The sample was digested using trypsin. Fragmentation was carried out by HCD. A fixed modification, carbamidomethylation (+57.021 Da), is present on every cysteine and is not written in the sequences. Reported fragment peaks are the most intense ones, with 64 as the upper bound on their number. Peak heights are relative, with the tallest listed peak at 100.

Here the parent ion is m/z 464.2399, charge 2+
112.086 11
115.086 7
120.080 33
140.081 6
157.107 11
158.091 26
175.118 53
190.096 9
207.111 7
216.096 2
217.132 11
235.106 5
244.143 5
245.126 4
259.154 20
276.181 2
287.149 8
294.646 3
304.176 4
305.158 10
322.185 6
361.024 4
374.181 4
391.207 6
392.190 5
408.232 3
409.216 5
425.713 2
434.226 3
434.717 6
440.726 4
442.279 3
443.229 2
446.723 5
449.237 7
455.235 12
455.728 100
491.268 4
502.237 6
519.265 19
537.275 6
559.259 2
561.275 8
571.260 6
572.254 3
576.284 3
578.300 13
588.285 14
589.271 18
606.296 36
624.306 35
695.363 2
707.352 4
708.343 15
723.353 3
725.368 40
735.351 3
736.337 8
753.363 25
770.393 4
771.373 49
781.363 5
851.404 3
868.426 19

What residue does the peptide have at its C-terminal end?
Arginine, written R.

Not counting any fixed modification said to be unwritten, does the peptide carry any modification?
No reportable modification.

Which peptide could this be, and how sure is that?
RFSQSFR (99%)

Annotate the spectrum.
ion	m/z
y1	175.118
y2	322.185
y3	409.216
y4	537.275
y5	624.306
y6	771.373
b2	304.176
b3	391.207
b4	519.265
b5	606.296
b6	753.363
y1-H2O	157.107
y1-NH3	158.091
y2-NH3	305.158
y3-NH3	392.190
b2-NH3	287.149
b3-NH3	374.181
b4-NH3	502.237
b5-H2O	588.285
b5-NH3	589.271
b5-H2O++	294.646
b6-H2O	735.351
b6-NH3	736.337
a2	276.181
a4	491.268
a5	578.300
a6	725.368
precursor-H2O++	455.235
precursor-NH3++	455.728
FS-CO internal	207.111
SQ internal	216.096
FS internal	235.106
immonium R-NH3	112.086
immonium F	120.080

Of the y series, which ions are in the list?
y1, y2, y3, y4, y5 and y6.

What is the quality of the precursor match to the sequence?
The calculated m/z is 464.2434, so the error is -7.5 ppm.

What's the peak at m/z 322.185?
Assignment for m/z 322.185: y2, i.e. the last 2 residues (FR), charge 1+.